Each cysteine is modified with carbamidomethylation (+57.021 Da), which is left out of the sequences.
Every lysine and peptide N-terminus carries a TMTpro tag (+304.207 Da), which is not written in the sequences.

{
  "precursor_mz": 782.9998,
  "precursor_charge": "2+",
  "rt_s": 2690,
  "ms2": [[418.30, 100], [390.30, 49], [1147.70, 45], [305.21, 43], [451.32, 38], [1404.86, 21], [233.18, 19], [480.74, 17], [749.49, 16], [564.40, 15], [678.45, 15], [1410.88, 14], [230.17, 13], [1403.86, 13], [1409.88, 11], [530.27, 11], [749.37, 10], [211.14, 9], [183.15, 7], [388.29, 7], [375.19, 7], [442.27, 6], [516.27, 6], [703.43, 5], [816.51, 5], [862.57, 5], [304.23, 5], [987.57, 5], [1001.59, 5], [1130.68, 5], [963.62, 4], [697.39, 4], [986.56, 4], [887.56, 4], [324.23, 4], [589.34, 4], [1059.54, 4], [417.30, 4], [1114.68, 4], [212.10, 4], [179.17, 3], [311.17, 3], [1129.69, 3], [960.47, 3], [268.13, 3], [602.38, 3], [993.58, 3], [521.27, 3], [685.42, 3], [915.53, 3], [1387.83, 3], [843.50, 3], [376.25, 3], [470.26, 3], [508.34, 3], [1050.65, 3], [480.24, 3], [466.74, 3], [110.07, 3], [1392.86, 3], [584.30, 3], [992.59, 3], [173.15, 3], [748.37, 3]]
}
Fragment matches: 451.32 = y(1), 564.40 = y(2), 678.45 = y(3), 749.49 = y(4), 862.57 = y(5), 963.62 = y(6), 1050.65 = y(7), 1147.70 = y(8), 418.30 = b(1), 602.38 = b(3), 703.43 = b(4), 816.51 = b(5), 887.56 = b(6), 1001.59 = b(7), 1114.68 = b(8), 1129.69 = y(8)-H2O, 1130.68 = y(8)-NH3, 685.42 = b(4)-H2O, 390.30 = a(1), 470.26 = internal PSTLA, 584.30 = internal PSTLAN, 305.21 = cleaved tag
Interpretation: IPSTLANLK (confident, 99%)
Calculated mass: 1563.9845 Da
Bond coverage: 8 of 8
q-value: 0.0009
Protein match: DNA transposase THAP9 (THAP9, Q9H5L6)
Position in protein: 461-469
Taxon: Homo sapiens
Residues the ladder does not order: none

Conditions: The sample is from Homo sapiens. Sample details: material: cells; health: childhood B cell precursor acute lymphoblastic leukemia; extract: soluble protein after heat treatment; fraction: 56. Peptides were produced with trypsin as the protease. Instrument: Q Exactive HF, HCD.